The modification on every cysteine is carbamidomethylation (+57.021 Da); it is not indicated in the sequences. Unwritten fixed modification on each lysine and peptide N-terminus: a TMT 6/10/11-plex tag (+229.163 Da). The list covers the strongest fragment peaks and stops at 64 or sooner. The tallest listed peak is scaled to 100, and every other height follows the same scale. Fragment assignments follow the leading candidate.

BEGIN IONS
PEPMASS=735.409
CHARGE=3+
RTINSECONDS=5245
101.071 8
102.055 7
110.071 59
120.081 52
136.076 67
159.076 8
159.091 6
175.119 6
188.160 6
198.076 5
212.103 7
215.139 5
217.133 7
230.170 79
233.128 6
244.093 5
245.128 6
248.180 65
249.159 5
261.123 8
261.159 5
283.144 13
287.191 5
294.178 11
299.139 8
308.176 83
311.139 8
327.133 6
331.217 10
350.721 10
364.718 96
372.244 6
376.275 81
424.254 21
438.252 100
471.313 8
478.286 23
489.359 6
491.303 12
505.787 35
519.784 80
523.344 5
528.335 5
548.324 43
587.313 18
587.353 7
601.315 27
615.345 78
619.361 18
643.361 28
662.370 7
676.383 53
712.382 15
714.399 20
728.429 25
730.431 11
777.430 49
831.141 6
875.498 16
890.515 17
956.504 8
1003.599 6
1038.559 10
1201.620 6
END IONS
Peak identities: 376.275 -> y1, 491.303 -> y2, 548.324 -> y3, 619.361 -> y4, 676.383 -> y5, 777.430 -> y6, 890.515 -> y7, 1003.599 -> y8, 331.217 -> b1, 478.286 -> b2, 615.345 -> b3, 308.176 -> b3²⁺, 728.429 -> b4, 364.718 -> b4²⁺, 875.498 -> b5, 438.252 -> b5²⁺, 1038.559 -> b6, 519.784 -> b6²⁺, 1201.620 -> b7, 601.315 -> b7²⁺, 714.399 -> b9²⁺, 587.353 -> a3, 159.076 -> int. TG, 215.139 -> int. LT, 244.093 -> int. AGD, 261.159 -> int. IF, 283.144 -> int. FY-CO, 299.139 -> int. YY-CO, 311.139 -> int. FY, 327.133 -> int. YY, 110.071 -> H immonium, 120.081 -> F immonium, 136.076 -> Y immonium, 230.170 -> whole tag
Shortlist:
1. TFHIFYYLLTGAGDK (0.99)
PTMs: only the fixed ones
Formula: C101[13C]8H160N20[15N]2O26
Monoisotopic mass: 2203.2083 Da
Bonds covered: 14 of 14
Protein match: Myosin-9 (MYH9, A0A669EBV6)
Protein's organism: Oreochromis niloticus
Residues the ladder does not order: none

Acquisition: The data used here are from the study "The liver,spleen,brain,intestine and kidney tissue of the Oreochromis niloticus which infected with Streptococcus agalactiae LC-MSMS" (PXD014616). Taxonomy: Oreochromis niloticus niloticus. Nile tilapia were infected with a virulent Streptococcus agalactiae strain (HN016) or its attenuated passage-derived strain (YM001), alongside uninfected controls, to study how the pathogen causes acute meningitis. Host tissues were analysed by TMT-labelled quantitative proteomics with high-pH peptide fractionation. Digested with trypsin. Acquisition details: instrument Q Exactive, fragmentation HCD.